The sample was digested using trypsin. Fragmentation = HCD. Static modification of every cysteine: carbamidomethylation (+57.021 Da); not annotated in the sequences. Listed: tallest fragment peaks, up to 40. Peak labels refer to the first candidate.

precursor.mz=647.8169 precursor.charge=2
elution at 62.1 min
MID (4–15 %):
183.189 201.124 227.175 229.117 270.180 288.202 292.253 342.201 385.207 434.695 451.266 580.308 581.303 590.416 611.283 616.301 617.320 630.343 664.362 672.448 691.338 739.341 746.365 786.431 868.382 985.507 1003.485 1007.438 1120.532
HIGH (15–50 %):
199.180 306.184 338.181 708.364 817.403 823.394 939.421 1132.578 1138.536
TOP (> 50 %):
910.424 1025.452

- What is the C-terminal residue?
  Arginine, symbol R.

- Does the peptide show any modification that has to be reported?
  Yes. On the peptide: carbamylation on the N-terminus.

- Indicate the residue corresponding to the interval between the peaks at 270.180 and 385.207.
  The residue mass of aspartate (D) is 115.027, which matches the gap of 115.027.

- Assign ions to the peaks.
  {"internal LD-CO": 201.124, "internal LD": 229.117, "b(2)": 270.180, "y(2)": 338.181, "b(3)": 385.207, "y(3)": 451.266, "y(4)": 580.308, "y(5)-NH3": 691.338, "y(5)": 708.364, "y(6)": 823.394, "y(7)": 910.424, "y(8)-H2O": 1007.438, "y(8)": 1025.452, "y(9)": 1138.536}

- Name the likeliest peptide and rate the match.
  * (carb)-LLDSDQELYR (confidence 0.99)

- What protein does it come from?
  Beta-adrenergic receptor kinase 1 (GRK2, P25098), residues 498 to 507.

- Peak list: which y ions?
  y2, y3, y4, y5, y6, y7, y8 and y9.

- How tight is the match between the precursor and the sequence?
  The m/z calculates to 647.8173, so the error is -0.7 ppm.